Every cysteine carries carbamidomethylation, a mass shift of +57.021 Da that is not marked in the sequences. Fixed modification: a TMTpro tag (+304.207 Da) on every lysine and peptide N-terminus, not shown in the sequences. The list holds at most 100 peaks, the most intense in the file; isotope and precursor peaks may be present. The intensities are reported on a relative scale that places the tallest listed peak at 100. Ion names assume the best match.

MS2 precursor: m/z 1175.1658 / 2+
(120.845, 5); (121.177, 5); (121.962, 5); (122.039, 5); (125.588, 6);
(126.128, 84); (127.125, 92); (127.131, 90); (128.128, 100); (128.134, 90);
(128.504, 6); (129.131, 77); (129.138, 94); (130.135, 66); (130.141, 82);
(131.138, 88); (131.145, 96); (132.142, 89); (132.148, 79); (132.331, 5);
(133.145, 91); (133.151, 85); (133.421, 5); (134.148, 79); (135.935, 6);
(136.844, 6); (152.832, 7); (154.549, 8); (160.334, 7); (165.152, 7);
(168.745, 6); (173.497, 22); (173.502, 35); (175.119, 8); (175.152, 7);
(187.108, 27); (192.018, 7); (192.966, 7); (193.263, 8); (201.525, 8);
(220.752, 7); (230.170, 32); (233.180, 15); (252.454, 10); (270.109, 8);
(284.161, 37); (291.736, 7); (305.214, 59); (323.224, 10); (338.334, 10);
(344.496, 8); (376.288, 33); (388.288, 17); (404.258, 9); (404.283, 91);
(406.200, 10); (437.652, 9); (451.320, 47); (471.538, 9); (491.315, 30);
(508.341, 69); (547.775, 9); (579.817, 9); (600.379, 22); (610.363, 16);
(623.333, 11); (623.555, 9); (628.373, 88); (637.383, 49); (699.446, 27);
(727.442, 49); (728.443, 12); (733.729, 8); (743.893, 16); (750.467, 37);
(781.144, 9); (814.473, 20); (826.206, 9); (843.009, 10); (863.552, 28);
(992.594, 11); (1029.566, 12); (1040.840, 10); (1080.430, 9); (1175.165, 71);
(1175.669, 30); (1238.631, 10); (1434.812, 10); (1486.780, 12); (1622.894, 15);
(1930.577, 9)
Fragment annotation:
y1 +K	451.320
y2 +G	508.341
y3 +E	637.383
y4 +L	750.467
y5 +L	863.552
y6 +E	992.594
y12	1434.812
y14 +ST	1622.894
b1 +V	404.283
b2 +S	491.315
b3 +H	628.373
b4 +V	727.442
b5 +S	814.473
b8 +TGG	1029.566
b13	1486.780
b13^2	743.893
b3-H2O	610.363
a1	376.288
a3	600.379
a4	699.446
parent^2	1175.165
internal-VS	187.108
tag ion	305.214
reporter ion	126.128
reporter ion	127.125
reporter ion	127.131
reporter ion	128.128
reporter ion	128.134
reporter ion	129.131
reporter ion	129.138
reporter ion	130.135
reporter ion	130.141
reporter ion	131.138
reporter ion	131.145
reporter ion	132.142
reporter ion	132.148
reporter ion	133.145
reporter ion	133.151
reporter ion	134.148
b4 isotope	728.443
parent^2 isotope	1175.669
First choice: VSHVSTGGGASLELLEGK - near certain
Formula: C90[13C]14H175N23[15N]4O33
Monoisotopic mass: 2348.3197 Da
Error: -1.1 ppm
Bonds covered: 13 of 17
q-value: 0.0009
Order taken from the database: G9-L12

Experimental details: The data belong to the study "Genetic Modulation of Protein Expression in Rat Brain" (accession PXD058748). The biological source of the sample is Rattus norvegicus. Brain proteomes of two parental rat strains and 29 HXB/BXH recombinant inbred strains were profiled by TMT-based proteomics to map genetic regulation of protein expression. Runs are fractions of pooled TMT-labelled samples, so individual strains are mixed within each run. Peptides were produced with trypsin as the protease. Instrument used: Orbitrap Fusion. Fragmentation used: HCD.